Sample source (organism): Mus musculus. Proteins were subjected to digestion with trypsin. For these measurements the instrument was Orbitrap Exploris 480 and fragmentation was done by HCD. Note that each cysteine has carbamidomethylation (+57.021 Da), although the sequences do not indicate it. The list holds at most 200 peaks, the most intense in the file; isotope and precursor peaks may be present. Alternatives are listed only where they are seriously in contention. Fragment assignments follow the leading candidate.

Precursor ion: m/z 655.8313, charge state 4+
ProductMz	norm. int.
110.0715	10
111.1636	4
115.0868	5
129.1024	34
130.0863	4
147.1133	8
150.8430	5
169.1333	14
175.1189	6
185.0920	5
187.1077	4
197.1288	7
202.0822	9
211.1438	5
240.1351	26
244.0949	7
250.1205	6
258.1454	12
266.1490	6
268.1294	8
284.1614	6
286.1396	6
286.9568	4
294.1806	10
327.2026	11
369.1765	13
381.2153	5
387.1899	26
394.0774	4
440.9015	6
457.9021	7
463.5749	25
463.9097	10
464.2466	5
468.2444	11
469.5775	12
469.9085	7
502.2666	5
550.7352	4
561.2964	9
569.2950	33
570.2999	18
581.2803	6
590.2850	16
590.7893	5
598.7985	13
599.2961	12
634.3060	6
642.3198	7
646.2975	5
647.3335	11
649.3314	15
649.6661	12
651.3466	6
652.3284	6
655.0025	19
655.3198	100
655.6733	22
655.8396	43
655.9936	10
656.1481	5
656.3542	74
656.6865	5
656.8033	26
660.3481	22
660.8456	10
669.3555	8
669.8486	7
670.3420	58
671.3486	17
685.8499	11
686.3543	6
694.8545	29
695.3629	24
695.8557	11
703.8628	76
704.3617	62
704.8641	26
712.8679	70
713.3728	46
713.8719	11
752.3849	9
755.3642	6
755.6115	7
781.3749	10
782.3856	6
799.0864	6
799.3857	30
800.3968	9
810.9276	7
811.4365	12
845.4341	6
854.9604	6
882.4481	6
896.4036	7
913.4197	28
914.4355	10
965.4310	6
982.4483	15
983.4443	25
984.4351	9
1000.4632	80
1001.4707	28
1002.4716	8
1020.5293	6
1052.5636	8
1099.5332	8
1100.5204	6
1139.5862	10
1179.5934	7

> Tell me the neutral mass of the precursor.
M = (m/z − 1.00728) × 4 = 2619.296 Da.

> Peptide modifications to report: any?
No modifications to list.

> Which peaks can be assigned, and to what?
147.1133 is y1 +K | 294.1806 is y2 +F | 381.2153 is y3 +S | 468.2444 is y4 +S | 569.2950 is y5 +T | 670.3420 is y6 +T | 799.3857 is y7 +E | 913.4197 is y8 +N | 1000.4632 is y9 +S | 1099.5332 is y10 +V | 598.7985 is y11^2+ +P | 642.3198 is y12^2+ +S | 258.1454 is b2 +EK | 387.1899 is b3 +E | 1052.5636 is b9 | 1139.5862 is b10 +S | 669.3555 is b12^2+ +PT | 712.8679 is b13^2+ +S | 810.9276 is b15^2+ +PV | 129.1024 is y1-H2O | 130.0863 is y1-NH3 | 652.3284 is y6-H2O | 781.3749 is y7-H2O | 896.4036 is y8-NH3 | 982.4483 is y9-H2O | 983.4443 is y9-NH3 | 590.2850 is y11-NH3^2+ | 240.1351 is b2-H2O | 369.1765 is b3-H2O | 185.0920 is b3-H2O^2+ | 561.2964 is b10-H2O^2+ | 660.3481 is b12-H2O^2+ | 703.8628 is b13-H2O^2+ | 752.3849 is b14-H2O^2+ | 845.4341 is b16-H2O^2+ | 169.1333 is internal PV-CO | 187.1077 is internal VS | 197.1288 is internal PV | 202.0822 is internal SN | 211.1438 is internal PL | 244.0949 is internal NE | 266.1490 is internal SPV-H2O | 268.1294 is internal SPT-H2O | 284.1614 is internal SPV | 286.1396 is internal SPT | 327.2026 is internal PTK | 570.2999 is y5 13C | 590.7893 is y11-NH3^2+ 13C | 599.2961 is y11^2+ 13C | 660.8456 is b12-H2O^2+ 13C | 671.3486 is y6 13C | 704.3617 is b13-H2O^2+ 13C | 704.8641 is b13-H2O^2+ 13C2 | 713.3728 is b13^2+ 13C | 713.8719 is b13^2+ 13C2 | 811.4365 is b15^2+ 13C | 1001.4707 is y9 13C | 1002.4716 is y9 13C2

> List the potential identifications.
EKEPTKPLESPTSPVSNETTSSFK
P(correct): 0.99

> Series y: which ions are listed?
y1, y2, y3, y4, y5, y6, y7, y8, y9, y10, y11 and y12.

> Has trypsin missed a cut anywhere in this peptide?
Missed cleavages: 1; C-terminal to K2.

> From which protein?
A-kinase anchor protein 12 (Akap12, Q9WTQ5), residues 261 to 284.

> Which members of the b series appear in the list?
b2, b3, b9, b10, b12, b13 and b15.